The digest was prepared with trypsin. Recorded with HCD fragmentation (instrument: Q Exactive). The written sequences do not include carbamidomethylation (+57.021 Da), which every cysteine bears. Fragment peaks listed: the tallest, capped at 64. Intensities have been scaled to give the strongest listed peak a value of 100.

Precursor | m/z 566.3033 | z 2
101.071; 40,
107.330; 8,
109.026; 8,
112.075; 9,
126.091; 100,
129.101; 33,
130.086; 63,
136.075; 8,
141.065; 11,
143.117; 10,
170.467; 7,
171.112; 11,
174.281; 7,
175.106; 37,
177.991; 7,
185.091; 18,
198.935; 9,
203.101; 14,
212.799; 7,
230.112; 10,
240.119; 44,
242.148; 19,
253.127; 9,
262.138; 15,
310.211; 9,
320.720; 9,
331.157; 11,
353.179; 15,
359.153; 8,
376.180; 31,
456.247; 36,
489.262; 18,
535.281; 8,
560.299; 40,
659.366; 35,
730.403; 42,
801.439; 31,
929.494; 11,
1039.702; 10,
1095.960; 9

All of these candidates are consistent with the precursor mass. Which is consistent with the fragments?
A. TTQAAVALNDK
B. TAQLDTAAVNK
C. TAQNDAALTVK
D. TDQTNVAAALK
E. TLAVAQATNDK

The peptide is TTQAAVALNDK (A).

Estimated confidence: 99%
Interpreted peaks: 101.071 immonium Q, 129.101 y1-H2O, 130.086 y1-NH3, 143.117 internal AV-CO, 171.112 internal AV, 175.106 a2, 185.091 b2-H2O, 203.101 b2, 230.112 internal TQ, 242.148 internal AAV, 262.138 y2, 331.157 b3, 359.153 y3-NH3, 376.180 y3, 456.247 y9-H2O²⁺, 489.262 y4, 560.299 y5, 659.366 y6, 730.403 y7, 801.439 y8, 929.494 y9